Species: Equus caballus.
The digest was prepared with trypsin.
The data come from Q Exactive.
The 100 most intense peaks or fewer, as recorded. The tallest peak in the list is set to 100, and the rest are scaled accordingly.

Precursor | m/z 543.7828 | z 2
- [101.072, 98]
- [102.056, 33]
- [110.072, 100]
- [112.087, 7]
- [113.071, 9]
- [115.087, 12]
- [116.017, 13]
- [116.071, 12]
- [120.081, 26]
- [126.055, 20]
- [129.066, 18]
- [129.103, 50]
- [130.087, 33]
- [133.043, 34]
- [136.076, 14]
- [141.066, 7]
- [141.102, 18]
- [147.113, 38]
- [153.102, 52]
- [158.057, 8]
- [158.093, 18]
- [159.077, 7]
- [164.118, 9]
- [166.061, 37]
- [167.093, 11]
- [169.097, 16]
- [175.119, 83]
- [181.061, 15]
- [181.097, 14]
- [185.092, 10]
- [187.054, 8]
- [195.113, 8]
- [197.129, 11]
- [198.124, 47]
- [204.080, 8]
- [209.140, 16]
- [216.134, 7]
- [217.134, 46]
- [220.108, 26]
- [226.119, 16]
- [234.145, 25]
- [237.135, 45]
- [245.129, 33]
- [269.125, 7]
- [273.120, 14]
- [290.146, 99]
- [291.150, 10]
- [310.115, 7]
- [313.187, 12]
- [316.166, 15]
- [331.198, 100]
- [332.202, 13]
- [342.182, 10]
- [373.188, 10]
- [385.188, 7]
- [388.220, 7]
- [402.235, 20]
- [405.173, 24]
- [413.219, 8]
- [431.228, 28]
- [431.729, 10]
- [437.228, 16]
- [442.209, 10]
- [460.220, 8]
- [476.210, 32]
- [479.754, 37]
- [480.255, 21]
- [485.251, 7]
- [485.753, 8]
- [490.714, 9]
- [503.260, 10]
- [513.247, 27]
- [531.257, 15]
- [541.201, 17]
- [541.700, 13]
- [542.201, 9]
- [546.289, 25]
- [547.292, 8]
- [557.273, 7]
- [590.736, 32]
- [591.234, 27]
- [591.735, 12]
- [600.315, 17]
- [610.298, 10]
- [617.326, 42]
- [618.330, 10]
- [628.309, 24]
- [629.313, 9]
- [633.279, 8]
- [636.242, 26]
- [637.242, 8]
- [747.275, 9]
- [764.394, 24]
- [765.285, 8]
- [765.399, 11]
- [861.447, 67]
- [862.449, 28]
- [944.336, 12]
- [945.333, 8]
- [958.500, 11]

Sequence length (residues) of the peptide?
Residue count: 11.

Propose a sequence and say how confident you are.
#1 [Carbamidomethyl]-APPFAGSAPSK: very likely

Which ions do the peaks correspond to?
147.11 is y1, 234.15 is y2, 331.20 is y3, 402.24 is y4, 546.29 is y6, 617.33 is y7, 764.39 is y8, 861.45 is y9, 431.23 is y9 2+, 958.50 is y10, 479.75 is y10 2+, 129.07 is b1, 226.12 is b2, 129.10 is y1-H2O, 130.09 is y1-NH3, 216.13 is y2-H2O, 313.19 is y3-H2O, 101.07 is a1, 198.12 is a2, 316.17 is int(PFA), 342.18 is int(PPF), 373.19 is int(PFAG), 413.22 is int(PPFA), 460.22 is int(PFAGS), 531.26 is int(PFAGSA), 557.27 is int(PPFAGS), 120.08 is imm F, 332.20 is y3 13C, 431.73 is y9 2+ 13C, 480.26 is y10 2+ 13C, 547.29 is y6 13C, 618.33 is y7 13C, 765.40 is y8 13C, 862.45 is y9 13C

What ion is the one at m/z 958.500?
The peak at m/z 958.500 belongs to y10, i.e. the last 10 residues (PPFAGSAPSK), charge 1+.